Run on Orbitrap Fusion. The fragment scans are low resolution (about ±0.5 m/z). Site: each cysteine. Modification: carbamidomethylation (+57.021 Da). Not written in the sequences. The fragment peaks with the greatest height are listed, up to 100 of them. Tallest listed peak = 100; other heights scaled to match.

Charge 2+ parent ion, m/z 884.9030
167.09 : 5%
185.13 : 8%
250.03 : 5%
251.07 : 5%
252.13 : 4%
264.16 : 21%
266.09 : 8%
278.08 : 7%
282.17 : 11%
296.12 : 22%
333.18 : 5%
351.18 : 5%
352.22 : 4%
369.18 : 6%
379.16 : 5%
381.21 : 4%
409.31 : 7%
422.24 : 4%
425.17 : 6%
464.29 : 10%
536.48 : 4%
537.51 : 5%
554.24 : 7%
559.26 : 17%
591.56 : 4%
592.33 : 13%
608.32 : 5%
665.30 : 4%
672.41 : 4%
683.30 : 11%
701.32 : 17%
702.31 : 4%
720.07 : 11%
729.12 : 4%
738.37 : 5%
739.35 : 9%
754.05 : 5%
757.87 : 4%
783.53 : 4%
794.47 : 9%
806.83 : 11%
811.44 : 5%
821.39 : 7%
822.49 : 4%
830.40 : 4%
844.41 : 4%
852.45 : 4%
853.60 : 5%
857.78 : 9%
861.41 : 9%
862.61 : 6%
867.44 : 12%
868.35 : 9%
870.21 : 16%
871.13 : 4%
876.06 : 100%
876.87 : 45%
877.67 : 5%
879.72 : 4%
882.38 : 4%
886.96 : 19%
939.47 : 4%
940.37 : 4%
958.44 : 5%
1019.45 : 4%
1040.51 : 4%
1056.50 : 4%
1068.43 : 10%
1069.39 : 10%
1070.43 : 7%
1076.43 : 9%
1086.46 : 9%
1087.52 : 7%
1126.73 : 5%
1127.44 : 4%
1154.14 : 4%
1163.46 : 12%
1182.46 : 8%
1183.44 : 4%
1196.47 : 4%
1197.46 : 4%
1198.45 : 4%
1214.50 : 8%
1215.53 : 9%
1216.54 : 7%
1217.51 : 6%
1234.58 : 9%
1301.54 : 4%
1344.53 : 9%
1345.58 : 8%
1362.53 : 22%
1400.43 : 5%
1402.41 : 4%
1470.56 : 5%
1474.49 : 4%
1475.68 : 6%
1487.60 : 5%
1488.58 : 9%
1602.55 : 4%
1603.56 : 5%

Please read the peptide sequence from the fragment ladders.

Taking the precursor at m/z 884.9030 with its charge of 2+, we get a neutral mass of 1767.791 Da.

y series, C-terminal end first, starting from the mass of water plus a proton (19.018):
y ion 185.13: +166.11 = residues left unassigned
y ion 282.17: +97.04 = P
y ion 369.18: +87.01 = S
y ion 701.32: +332.14 = residues left unassigned
y ion 830.40: +129.08 = E
y ion 958.44: +128.04 = K/Q
y ion 1086.46: +128.02 = K/Q
y ion 1215.53: +129.07 = E
y ion 1344.53: +129.00 = E
From the end of the y ladder to the whole peptide (MH+): 424.27 = residues left unassigned

b series | from N-terminus | start H+ (1.007):
b ion 296.12: +295.11 = residues left unassigned
b ion 425.17: +129.05 = E
b ion 554.24: +129.07 = E
b ion 683.30: +129.06 = E
b ion 811.44: +128.14 = K/Q
b ion 939.47: +128.03 = K/Q
b ion 1068.43: +128.96 = E
b ion 1182.46: +114.03 = a mass that would fit N, or G + G
b ion 1400.43: +217.97 = a gap that could be A + F, or A + M(+15.99), or M + S
b ion 1487.60: +87.17 = S
From: last b ion; to: whole peptide (MH+ - H2O); difference: 263.19 = residues left unassigned

Combined: [gap 295.11]EEE(K/Q)(K/Q)E[gap 114.03][gap 217.97]SP[gap 166.11]. These steps give only the mass of each gap.

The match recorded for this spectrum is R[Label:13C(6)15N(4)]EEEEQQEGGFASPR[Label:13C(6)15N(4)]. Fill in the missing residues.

R[Label:13C(6)15N(4)]E accounts for the 295.11 gap (calc. 295.152).
GG accounts for the 114.03 gap (calc. 114.043).
FA accounts for the 217.97 gap (calc. 218.106).
R[Label:13C(6)15N(4)] accounts for the 166.11 gap (calc. 166.109).
The peptide's calculated mass is 1767.793 Da.

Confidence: 99%
Peak labels: {"y1-H2O": 167.09, "y1": 185.13, "y2-H2O": 264.16, "b2-H2O": 278.08, "y2": 282.17, "b2": 296.12, "y3": 369.18, "y4-H2O": 422.24, "b3": 425.17, "b4": 554.24, "y11(2+)": 608.32, "b5": 683.30, "y7": 701.32, "y7 iso1": 702.31, "b6": 811.44, "y8": 830.40, "prec-H2O(2+)": 876.06, "b7": 939.47, "y9-H2O": 940.37, "y9": 958.44, "b8": 1068.43, "y10": 1086.46, "y10 iso1": 1087.52, "b10": 1182.46, "b10 iso1": 1183.44, "y11": 1215.53, "y11 iso1": 1216.54, "a11": 1301.54, "y12": 1344.53, "y12 iso1": 1345.58, "b12": 1400.43, "b13-NH3": 1470.56, "b13": 1487.60}